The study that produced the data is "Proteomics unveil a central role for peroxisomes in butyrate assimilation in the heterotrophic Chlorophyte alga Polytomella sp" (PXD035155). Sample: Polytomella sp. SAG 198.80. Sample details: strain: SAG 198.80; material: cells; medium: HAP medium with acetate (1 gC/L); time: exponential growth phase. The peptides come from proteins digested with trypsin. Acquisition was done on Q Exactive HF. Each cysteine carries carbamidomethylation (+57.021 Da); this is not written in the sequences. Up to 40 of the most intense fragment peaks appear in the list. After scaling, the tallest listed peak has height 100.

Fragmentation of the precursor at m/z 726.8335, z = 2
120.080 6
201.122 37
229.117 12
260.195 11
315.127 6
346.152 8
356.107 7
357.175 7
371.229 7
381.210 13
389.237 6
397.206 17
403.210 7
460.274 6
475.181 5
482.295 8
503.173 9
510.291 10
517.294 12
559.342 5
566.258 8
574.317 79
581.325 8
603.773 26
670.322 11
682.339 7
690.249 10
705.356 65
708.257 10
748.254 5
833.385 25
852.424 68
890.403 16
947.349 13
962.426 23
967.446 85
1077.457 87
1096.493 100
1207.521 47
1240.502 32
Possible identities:
1. DLQEDFMGGAELK, probability 99%
Precursor mass error: -5.4 ppm | Share of listed intensity explained: 63% | Bond coverage: 10 of 12 | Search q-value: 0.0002 | Observed mass: 1451.652 Da
Peak labels: 120.080 is F immonium | 201.122 is a2 | 229.117 is b2 | 260.195 is y2 | 315.127 is int GGAE | 357.175 is b3 | 371.229 is y3-H2O | 389.237 is y3 | 460.274 is y4 | 517.294 is y5 | 574.317 is y6 | 603.773 is y11-H2O 2+ | 705.356 is y7 | 852.424 is y8 | 967.446 is y9 | 1096.493 is y10 | 1207.521 is y11-NH3